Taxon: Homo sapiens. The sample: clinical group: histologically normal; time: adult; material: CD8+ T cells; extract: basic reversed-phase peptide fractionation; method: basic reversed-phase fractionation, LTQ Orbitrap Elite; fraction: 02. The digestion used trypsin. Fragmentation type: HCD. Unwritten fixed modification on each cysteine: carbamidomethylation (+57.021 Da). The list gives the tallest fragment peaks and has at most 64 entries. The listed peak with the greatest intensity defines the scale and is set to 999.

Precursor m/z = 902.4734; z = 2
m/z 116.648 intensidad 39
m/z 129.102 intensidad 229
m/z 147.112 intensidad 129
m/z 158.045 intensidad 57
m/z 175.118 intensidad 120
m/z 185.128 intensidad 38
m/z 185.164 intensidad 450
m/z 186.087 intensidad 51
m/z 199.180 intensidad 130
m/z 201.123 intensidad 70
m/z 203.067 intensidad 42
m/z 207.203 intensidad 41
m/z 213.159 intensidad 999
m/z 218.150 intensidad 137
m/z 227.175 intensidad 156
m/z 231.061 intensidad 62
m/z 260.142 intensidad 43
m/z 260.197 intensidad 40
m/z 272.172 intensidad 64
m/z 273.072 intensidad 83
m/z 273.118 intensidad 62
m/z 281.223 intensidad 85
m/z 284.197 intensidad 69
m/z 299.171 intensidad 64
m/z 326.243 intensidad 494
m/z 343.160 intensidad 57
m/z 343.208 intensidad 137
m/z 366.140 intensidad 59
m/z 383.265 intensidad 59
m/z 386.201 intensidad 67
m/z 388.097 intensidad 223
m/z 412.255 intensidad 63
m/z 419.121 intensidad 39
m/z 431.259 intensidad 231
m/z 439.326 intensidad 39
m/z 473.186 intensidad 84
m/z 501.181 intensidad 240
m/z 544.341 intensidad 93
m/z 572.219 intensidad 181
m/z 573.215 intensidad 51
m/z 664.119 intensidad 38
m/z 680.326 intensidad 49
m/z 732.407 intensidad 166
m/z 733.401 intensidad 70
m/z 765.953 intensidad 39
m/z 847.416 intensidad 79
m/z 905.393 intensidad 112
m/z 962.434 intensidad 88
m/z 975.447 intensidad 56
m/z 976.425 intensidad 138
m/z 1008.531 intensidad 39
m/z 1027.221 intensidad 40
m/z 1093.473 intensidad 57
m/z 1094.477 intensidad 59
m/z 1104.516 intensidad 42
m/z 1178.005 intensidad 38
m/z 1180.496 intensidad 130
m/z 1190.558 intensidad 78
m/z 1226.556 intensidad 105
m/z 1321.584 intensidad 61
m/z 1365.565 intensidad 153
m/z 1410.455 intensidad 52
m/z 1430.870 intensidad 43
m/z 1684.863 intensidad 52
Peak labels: y1-18 = 129.102; y1 = 147.112; a2 = 185.164; y2-17 = 201.123; b2 = 213.159; y2 = 218.150; int(GQS) = 273.118; int(LLG) = 284.197; int(LGQ) = 299.171; b3 = 326.243; int(LGQS) = 386.201; int(LLGQ) = 412.255; int(MDDG) = 419.121; y4 = 431.259; b4 = 439.326; y5 = 544.341; y7 = 732.407
Likeliest peptide: VILLGQSMDDGMINVAK 99%
Mods: none
Chemical formula: C77H134N20O25S2
Theoretical neutral mass: 1802.9270 Da
Error: +2.9 ppm
Explained intensity: 48%
Cleavages seen: 8 of 16
Organism: Homo sapiens
Measured neutral mass: 1802.932 Da